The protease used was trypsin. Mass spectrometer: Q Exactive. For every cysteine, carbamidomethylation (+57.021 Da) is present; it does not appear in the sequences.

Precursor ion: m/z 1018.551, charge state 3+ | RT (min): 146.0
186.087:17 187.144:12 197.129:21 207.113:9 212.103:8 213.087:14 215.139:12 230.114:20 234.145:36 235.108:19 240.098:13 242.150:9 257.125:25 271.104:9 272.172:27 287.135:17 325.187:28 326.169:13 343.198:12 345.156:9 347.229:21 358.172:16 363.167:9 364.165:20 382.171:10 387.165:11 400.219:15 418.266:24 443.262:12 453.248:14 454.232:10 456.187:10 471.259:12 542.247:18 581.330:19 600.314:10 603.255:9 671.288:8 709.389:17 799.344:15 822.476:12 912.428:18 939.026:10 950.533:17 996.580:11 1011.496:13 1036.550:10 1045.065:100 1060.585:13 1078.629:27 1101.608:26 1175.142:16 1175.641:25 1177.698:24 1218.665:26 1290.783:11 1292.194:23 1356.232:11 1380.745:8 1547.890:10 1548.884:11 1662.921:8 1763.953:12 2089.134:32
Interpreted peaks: 234.145 (y_2), 347.229 (y_3), 418.266 (y_4), 581.330 (y_5), 709.389 (y_6), 822.476 (y_7), 950.533 (y_8), 1078.629 (y_9), 1177.698 (y_10), 1290.783 (y_11), 1547.890 (y_13), 1662.921 (y_14), 1763.953 (y_15), 939.026 (y_16 2+), 2089.134 (y_18), 1045.065 (y_18 2+), 1101.608 (y_19 2+), 1175.142 (y_20 2+), 1218.665 (y_21 2+), 1292.194 (y_22 2+), 1356.232 (y_24 2+), 215.139 (b_2), 343.198 (b_3), 400.219 (b_4), 471.259 (b_5), 1036.550 (y_18-NH3 2+), 197.129 (b_2-H2O), 325.187 (b_3-H2O), 326.169 (b_3-NH3), 453.248 (b_5-H2O), 454.232 (b_5-NH3), 600.314 (b_6-H2O), 187.144 (a_2), 443.262 (a_5), 186.087 (int. QG), 207.113 (int. FS-CO), 212.103 (int. TQ-H2O), 213.087 (int. PD), 230.114 (int. TQ), 235.108 (int. FS), 242.150 (int. QI), 257.125 (int. QGA), 287.135 (int. TQG), 358.172 (int. TQGA), 363.167 (int. QYA), 542.247 (int. PDLTD), 671.288 (int. PDLTDE), 1175.641 (y_20 2+ 13C), 1548.884 (y_13 13C)
Sequences that fit:
* LTQGAFSFLPDLTDEQIVKQIQYAISK (confidence 99%)
PTMs: none | Backbone bonds with an ion: 22 of 26 | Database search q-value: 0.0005